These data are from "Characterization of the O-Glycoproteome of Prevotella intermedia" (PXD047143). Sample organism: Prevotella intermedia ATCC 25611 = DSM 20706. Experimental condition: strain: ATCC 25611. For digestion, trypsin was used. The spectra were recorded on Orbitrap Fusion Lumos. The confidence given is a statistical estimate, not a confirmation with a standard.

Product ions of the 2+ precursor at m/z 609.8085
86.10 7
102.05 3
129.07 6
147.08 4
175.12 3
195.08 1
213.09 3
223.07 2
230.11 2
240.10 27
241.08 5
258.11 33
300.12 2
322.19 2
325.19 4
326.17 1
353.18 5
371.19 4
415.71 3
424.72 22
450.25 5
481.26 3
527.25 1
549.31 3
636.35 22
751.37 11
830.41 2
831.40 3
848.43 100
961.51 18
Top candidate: EQLPDSVQFR (confidence 99%)
Mods: none; Chemical formula: C53H83N15O18; Calculated mass: 1217.6041 Da; Intensity explained: 94%; Backbone bonds with an ion: 8 of 9; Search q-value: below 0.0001; Order not fixed by the main ion series: E1-Q2
Labelled peaks: imm L/I at 86.10 | a1 at 102.05 | y1 at 175.12 | internal PD at 213.09 | a2 at 230.11 | b2-H2O at 240.10 | b2-NH3 at 241.08 | b2 at 258.11 | internal PDS at 300.12 | y2 at 322.19 | internal LPD at 326.17 | b3-H2O at 353.18 | b3 at 371.19 | y7-H2O²⁺ at 415.71 | y7²⁺ at 424.72 | y3 at 450.25 | y8²⁺ at 481.26 | internal PDSVQ at 527.25 | y4 at 549.31 | y5 at 636.35 | y6 at 751.37 | y7-H2O at 830.41 | y7-NH3 at 831.40 | y7 at 848.43 | y8 at 961.51